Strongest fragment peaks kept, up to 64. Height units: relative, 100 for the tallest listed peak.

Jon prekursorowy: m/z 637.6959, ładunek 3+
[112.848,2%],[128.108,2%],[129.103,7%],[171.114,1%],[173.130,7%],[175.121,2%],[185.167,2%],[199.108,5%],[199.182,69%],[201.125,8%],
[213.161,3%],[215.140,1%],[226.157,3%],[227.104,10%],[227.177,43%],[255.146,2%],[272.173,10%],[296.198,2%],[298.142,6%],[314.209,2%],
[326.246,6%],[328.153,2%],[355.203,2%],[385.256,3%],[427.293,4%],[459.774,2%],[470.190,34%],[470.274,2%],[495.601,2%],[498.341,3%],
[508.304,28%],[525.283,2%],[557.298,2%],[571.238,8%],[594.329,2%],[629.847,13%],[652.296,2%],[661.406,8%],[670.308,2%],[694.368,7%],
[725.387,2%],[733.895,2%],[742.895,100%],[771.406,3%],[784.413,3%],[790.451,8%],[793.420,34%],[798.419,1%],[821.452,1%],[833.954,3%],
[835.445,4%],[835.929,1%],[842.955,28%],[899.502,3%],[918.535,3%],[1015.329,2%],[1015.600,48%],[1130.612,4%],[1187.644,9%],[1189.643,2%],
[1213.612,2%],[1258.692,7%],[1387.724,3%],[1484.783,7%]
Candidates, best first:
  IIVTPEAGDPKEYLIPR, high
PTMs: none
Chemical formula: C88H143N21O26
Calculated monoisotopic mass: 1910.0513 Da
Precursor mass error: +7.6 ppm
Explained intensity: 90%
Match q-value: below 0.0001
Assigned peaks: int(TP-CO) = 171.114; int(VT-CO) = 173.130; y1 = 175.121; int(IV-CO) = 185.167; int(TP) = 199.108; a2 = 199.182; int(VT) = 201.125; int(IV) = 213.161; int(PK) = 226.157; int(PE) = 227.104; b2 = 227.177; y2-NH3 = 255.146; y2 = 272.173; int(IVT-H2O) = 296.198; int(PEA) = 298.142; int(IVT) = 314.209; b3 = 326.246; int(TPE) = 328.153; y3 = 385.256; b4 = 427.293; y7++ = 459.774; int(PEAGD) = 470.190; y4 = 498.341; y8++ = 508.304; y10++ = 594.329; y11++ = 629.847; y5 = 661.406; y12++ = 694.368; y13-H2O++ = 733.895; y13++ = 742.895; y14-H2O++ = 784.413; y6 = 790.451; y14++ = 793.420; y15-H2O++ = 833.954; y15++ = 842.955; y16++ = 899.502; y8 = 1015.600; y10 = 1187.644; y11 = 1258.692; y12 = 1387.724; y13 = 1484.783

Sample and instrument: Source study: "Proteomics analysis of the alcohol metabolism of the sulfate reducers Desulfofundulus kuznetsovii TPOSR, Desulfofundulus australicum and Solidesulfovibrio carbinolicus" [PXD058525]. Sample details: material: cells; genotype: wild type; treatment: electron donor: ethanol; dose: 20 mM; medium: sulfate basal medium with cobalt and vitamin B12; time: mid-exponential phase. Digestion: trypsin. Instrument and fragmentation method: Orbitrap Exploris 480, HCD.